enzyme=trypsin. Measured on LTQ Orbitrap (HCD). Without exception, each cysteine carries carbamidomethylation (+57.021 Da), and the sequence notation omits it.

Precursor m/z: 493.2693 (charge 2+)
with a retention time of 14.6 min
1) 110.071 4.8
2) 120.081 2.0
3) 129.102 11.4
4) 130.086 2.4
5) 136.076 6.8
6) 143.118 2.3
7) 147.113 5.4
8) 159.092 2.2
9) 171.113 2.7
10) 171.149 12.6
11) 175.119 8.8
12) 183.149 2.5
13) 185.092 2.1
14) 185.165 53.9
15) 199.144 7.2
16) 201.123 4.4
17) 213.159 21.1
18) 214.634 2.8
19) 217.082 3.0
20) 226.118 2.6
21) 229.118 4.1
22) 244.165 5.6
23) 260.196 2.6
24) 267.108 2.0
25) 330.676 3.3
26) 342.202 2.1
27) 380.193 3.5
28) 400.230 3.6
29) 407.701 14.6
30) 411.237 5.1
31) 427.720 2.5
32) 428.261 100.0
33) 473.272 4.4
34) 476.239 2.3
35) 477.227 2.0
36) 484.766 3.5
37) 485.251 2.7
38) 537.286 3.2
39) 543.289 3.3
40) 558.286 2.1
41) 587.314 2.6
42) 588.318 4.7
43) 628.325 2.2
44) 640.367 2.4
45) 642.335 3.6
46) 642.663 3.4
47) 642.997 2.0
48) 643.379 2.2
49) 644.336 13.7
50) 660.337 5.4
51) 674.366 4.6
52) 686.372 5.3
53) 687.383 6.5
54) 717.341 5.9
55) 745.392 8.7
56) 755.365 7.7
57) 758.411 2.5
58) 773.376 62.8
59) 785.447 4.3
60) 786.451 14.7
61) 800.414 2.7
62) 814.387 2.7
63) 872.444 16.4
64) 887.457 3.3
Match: IVETDPGVR
Reliability: 99%
PTMs: none | Molecular formula: C42H72N12O15 | Monoisotopic mass: 984.5240 Da | Precursor mass error: +0.0 ppm | Share of listed intensity explained: 59% | Bond coverage: 6 of 8 | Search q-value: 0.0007
Annotation: 428.261 = y(4), 773.376 = y(7), 185.165 = a(2), 213.159 = b(2), 872.444 = y(8), 644.336 = y(6), 175.119 = y(1), 755.365 = y(7)-18, 411.237 = y(4)-17, 201.123 = internal VE-28, 229.118 = internal VE, 543.289 = y(5), 217.082 = internal TD, 214.634 = y(4)(2+), 427.720 = y(8)-18(2+), 342.202 = b(3)